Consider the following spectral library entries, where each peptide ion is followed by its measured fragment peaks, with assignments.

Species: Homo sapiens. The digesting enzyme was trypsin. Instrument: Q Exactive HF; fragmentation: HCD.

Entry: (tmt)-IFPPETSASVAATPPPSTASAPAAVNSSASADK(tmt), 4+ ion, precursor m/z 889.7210
110.072	13	?
120.081	14	F immonium
136.076	18	?
141.102	11	int. AP-CO
169.097	22	int. AP
171.076	9	?
173.092	10	int. AT
175.119	11	?
186.153	9	?
195.113	10	int. PP
208.217	16	?
228.098	24	?
230.170	100	tag ion
230.177	45	?
240.134	28	int. APA
248.181	20	?
248.187	15	?
294.192	24	?
315.258	11	a1
324.155	10	int. PPE
329.145	10	?
342.718	13	?
343.253	29	b1
371.191	10	?
376.276	91	y1
379.198	9	int. PPPS
384.296	32	?
407.239	22	?
448.758	14	?
457.762	14	?
462.235	10	?
483.269	42	?
490.323	82	b2
491.303	42	y2
492.274	30	?
497.380	10	?
527.792	18	?
531.280	10	?
562.304	13	?
562.340	27	y3
571.310	20	?
580.314	11	?
585.342	12	?
587.377	13	b3
649.372	49	y4
657.838	17	?
691.339	9	?
709.352	20	?
720.409	24	y5
757.472	17	?
807.441	20	y6
813.471	49	b5
823.433	9	?
894.473	27	y7
914.519	30	b6
948.478	22	?
979.508	10	y19^2
1001.553	12	b7
1008.516	27	y8
1141.609	41	b9-H2O
1159.622	14	b9
1178.622	10	y10
1329.731	13	b11
1346.712	23	y12
Confidence in the match: confident, 99%

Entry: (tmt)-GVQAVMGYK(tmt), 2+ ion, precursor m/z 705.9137
110.072	22	?
120.081	8	?
136.076	7	Y immonium
173.150	8	?
175.119	6	?
176.160	4	?
176.166	5	?
181.097	4	?
186.153	8	?
188.160	9	?
188.166	4	?
208.137	6	?
208.146	6	?
208.158	5	?
208.162	5	?
228.134	4	int. VQ
230.170	100	tag ion
230.177	42	?
245.096	5	?
248.181	17	?
259.197	6	a1
287.192	25	b1
299.172	5	int. VQA
301.250	4	?
342.178	4	?
358.265	24	a2
376.276	40	y1
384.297	10	?
386.260	25	b2
457.298	5	?
473.329	21	?
485.344	6	?
486.324	5	a3
489.275	4	?
514.319	39	b3
539.339	8	y2
546.292	11	?
557.362	10	a4
570.382	5	?
585.356	39	b4
596.361	20	y3
598.426	4	?
603.316	4	?
609.405	4	?
638.334	4	?
655.354	8	?
656.430	11	a5
673.443	4	?
673.875	5	?
683.351	11	?
684.424	28	b5
727.401	22	y4
808.564	5	?
815.466	9	b6
826.470	11	y5
872.487	7	b7
877.478	4	?
897.506	7	y6
1007.550	4	a8
1025.564	5	y7
1035.547	4	b8
1253.691	8	?
1255.703	5	?
1256.698	9	?
Confidence in the match: confident, 99%

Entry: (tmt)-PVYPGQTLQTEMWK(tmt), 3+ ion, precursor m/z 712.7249
110.072	5	?
120.081	2	?
136.076	5	Y immonium
140.071	2	?
155.082	4	int. PG
159.092	7	W immonium
167.082	5	?
172.108	7	?
173.150	3	?
176.160	2	?
184.108	3	?
185.092	3	?
187.144	8	int. TL-CO
188.160	2	?
194.093	4	?
195.077	7	?
203.103	3	int. TE-CO
212.103	12	int. QT-H2O
213.087	7	int. TE-H2O
215.139	2	int. TL
230.114	4	int. QT
230.170	44	tag ion
230.176	3	?
231.098	5	int. TE
242.150	3	int. LQ
248.181	5	?
283.140	14	int. PGQ
301.244	8	?
324.119	3	?
325.187	2	?
329.239	14	?
339.166	2	?
341.146	3	?
349.151	2	?
366.177	11	?
376.276	46	y1
384.188	5	int. PGQT
398.297	15	a2
426.291	47	b2
477.766	5	?
486.771	5	?
561.360	18	a3
562.355	42	y2
579.389	2	?
588.352	4	?
589.355	100	b3
598.377	3	?
684.424	3	?
693.396	22	y3
743.429	20	b5
760.455	5	?
804.428	2	y4-H2O
822.438	10	y4
843.493	7	a6
871.488	22	b6
923.486	13	y5
928.506	5	?
944.540	4	a7
954.524	13	b7-H2O
972.536	16	b7
1033.535	2	y6-H2O
1034.520	3	y6-NH3
1051.544	4	y6
1085.619	5	b8
Confidence in the match: confident, 99%